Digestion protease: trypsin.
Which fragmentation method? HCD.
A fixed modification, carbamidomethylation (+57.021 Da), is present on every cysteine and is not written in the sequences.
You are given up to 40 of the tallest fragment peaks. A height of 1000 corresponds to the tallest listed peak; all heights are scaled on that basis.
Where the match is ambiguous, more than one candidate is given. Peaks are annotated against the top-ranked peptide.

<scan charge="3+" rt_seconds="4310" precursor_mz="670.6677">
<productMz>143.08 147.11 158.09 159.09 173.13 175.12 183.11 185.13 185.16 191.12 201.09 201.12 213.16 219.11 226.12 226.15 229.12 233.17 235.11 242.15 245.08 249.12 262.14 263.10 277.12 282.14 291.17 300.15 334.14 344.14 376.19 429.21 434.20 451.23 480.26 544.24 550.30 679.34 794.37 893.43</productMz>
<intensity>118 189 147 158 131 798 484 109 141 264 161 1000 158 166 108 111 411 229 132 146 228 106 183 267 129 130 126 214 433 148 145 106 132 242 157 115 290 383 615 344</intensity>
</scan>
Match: unidentified
Precursor neutral mass: 2008.981 Da